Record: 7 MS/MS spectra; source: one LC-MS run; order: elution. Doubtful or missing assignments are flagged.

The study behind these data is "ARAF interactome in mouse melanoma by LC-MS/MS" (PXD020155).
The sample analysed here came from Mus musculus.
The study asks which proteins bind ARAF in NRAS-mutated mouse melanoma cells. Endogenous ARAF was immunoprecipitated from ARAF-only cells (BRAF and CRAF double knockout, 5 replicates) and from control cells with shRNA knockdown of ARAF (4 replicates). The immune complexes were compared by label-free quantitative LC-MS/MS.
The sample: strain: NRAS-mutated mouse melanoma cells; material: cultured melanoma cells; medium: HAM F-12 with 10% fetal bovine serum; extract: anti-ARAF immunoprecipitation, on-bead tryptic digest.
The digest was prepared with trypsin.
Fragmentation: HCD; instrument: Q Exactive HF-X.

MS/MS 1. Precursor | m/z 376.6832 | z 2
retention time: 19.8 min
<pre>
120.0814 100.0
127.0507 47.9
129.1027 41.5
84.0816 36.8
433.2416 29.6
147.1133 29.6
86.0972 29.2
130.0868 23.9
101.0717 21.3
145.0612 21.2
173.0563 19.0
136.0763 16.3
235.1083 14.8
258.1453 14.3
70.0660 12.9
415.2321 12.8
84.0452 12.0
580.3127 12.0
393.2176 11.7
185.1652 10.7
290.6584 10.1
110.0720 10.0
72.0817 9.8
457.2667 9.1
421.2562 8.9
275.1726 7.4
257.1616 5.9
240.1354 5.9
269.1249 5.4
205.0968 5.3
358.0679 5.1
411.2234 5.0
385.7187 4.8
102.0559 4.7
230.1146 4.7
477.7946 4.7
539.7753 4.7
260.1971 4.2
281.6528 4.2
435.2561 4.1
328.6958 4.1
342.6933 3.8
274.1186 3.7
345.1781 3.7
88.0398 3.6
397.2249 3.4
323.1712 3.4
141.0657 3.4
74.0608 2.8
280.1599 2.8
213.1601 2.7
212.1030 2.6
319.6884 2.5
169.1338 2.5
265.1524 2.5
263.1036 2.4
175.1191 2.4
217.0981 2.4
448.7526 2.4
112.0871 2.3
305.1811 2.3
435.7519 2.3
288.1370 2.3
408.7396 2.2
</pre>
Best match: GDFGTQK (fair, 65%)
Observed mass: 751.352 Da
Peaks accounted for: [(147.1133, "y1"), (275.1726, "y2"), (433.2416, "y4"), (580.3127, "y5"), (290.6584, "y5++"), (173.0563, "b2"), (129.1027, "y1-H2O"), (130.0868, "y1-NH3"), (257.1616, "y2-H2O"), (258.1453, "y2-NH3"), (415.2321, "y4-H2O"), (281.6528, "y5-H2O++"), (145.0612, "a2"), (205.0968, "internal FG"), (212.1030, "internal TQ-H2O"), (230.1146, "internal TQ"), (235.1083, "internal DF-CO"), (263.1036, "internal DF"), (74.0608, "imm T"), (84.0452, "imm Q-NH3"), (84.0816, "imm K-NH3"), (88.0398, "imm D"), (101.0717, "imm Q"), (120.0814, "imm F")]

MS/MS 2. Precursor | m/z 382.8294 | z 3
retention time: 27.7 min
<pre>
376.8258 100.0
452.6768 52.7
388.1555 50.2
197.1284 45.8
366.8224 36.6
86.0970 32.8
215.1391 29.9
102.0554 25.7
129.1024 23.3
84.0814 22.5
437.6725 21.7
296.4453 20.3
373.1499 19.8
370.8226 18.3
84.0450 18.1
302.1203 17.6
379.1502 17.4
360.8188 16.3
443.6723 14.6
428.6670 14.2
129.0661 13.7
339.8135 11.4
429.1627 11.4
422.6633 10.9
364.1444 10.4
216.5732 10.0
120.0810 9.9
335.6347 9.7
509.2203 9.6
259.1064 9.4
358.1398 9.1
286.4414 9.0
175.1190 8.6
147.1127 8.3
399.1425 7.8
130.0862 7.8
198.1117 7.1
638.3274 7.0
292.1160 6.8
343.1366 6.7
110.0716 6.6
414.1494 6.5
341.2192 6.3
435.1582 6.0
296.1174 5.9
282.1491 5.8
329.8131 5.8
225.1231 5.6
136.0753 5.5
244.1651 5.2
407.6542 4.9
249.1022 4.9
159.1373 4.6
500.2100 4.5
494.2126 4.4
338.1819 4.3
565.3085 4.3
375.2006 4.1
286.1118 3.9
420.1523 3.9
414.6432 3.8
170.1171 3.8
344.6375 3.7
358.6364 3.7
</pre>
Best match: unidentified
Observed mass: 1145.466 Da

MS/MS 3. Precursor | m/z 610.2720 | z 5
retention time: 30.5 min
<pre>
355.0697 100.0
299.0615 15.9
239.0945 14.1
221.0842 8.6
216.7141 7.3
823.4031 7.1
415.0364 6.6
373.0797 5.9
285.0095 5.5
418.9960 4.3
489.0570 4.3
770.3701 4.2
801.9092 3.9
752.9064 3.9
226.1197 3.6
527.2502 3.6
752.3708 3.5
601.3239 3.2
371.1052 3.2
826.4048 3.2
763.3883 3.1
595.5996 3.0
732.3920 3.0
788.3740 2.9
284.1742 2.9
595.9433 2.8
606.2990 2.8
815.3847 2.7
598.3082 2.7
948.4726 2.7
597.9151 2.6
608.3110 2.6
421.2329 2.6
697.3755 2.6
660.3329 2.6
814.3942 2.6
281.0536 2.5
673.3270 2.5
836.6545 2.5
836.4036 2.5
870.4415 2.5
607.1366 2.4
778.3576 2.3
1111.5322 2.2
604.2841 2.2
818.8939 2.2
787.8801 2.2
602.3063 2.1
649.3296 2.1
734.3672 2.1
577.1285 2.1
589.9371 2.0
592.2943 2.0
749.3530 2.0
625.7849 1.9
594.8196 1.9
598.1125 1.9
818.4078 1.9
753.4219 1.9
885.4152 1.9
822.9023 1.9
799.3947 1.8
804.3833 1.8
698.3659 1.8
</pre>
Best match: unknown
Observed mass: 3046.324 Da

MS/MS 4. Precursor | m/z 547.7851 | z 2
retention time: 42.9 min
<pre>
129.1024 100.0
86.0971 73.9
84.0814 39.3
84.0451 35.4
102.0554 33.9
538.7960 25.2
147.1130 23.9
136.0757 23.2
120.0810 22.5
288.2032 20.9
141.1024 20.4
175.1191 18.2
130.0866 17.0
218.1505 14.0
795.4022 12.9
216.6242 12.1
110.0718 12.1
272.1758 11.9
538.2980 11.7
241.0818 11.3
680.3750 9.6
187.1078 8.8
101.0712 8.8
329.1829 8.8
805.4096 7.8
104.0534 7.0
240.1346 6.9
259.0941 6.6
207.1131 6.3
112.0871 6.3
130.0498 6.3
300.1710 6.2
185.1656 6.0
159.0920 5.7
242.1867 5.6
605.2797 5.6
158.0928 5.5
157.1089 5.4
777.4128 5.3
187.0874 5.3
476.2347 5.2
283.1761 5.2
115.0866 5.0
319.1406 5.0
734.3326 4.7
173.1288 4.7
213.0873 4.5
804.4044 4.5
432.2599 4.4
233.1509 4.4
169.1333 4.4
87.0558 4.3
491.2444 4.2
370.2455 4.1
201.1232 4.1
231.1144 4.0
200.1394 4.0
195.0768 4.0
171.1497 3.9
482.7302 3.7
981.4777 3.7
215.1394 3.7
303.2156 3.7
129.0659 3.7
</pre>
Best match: LWDTFERK (good, 85%)
Protein's organism: Mus musculus; Observed mass: 1093.556 Da; Order not shown by the fragments: T4-F5
Peaks accounted for: [(147.1130, "y1"), (303.2156, "y2"), (432.2599, "y3"), (680.3750, "y5"), (795.4022, "y6"), (981.4777, "y7"), (491.2444, "y7++"), (300.1710, "b2"), (129.1024, "y1-H2O"), (130.0866, "y1-NH3"), (482.7302, "y7-NH3++"), (272.1758, "a2"), (84.0451, "imm E-H2O"), (84.0814, "imm K-NH3"), (86.0971, "imm L/I"), (102.0554, "imm E"), (112.0871, "imm R-NH3"), (120.0810, "imm F"), (159.0920, "imm W")]

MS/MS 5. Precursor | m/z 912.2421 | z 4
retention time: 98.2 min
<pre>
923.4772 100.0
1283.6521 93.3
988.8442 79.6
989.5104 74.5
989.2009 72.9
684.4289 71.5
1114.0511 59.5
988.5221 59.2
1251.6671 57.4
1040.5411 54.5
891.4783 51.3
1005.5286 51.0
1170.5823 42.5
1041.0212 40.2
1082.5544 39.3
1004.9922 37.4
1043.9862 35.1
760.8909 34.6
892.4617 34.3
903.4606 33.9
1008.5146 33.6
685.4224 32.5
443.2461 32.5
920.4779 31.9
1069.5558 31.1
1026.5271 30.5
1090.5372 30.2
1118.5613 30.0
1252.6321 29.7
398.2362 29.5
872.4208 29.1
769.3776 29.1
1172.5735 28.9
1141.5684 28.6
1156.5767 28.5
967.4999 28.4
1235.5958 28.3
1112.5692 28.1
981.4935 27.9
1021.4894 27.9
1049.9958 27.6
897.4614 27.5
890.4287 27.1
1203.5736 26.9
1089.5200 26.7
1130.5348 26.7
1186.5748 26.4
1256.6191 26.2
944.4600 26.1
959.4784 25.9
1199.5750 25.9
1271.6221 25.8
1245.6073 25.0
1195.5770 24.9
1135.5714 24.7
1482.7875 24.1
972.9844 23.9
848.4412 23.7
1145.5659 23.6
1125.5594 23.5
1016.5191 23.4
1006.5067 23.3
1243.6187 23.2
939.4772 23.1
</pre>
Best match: no peptide assigned
Observed mass: 3644.939 Da

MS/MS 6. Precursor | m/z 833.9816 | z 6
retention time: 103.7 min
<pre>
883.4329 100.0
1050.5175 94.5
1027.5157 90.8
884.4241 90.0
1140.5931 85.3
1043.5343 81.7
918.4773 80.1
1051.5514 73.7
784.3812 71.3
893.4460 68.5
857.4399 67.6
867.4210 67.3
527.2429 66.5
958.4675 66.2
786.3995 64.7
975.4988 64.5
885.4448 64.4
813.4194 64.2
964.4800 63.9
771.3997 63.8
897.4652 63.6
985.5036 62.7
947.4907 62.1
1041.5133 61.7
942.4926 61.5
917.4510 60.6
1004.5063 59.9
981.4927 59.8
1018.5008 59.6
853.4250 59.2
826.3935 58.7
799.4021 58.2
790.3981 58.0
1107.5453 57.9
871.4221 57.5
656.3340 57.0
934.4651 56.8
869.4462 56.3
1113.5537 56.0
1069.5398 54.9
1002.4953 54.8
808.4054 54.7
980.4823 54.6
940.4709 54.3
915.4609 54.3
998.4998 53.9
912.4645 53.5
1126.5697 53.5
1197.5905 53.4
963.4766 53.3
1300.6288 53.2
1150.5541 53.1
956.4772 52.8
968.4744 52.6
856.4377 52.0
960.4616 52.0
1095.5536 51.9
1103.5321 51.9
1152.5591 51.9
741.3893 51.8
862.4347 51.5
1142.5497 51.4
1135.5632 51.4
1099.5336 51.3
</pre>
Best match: no confident match
Observed mass: 4997.846 Da

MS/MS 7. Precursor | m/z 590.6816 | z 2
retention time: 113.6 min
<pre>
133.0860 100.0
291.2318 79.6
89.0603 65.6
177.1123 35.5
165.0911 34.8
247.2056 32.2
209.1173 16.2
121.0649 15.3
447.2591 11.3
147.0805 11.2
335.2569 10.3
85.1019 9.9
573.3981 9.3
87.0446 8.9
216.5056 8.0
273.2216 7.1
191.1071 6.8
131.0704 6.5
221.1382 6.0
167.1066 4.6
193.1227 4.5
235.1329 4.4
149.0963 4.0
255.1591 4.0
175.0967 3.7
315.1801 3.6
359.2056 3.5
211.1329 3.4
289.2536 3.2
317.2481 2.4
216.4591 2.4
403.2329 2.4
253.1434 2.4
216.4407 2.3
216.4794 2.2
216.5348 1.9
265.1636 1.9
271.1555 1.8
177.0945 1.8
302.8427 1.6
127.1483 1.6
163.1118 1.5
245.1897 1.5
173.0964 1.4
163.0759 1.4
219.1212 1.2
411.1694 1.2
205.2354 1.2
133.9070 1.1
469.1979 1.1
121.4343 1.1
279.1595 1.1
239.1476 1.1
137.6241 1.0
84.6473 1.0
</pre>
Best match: not identified
Observed mass: 1179.349 Da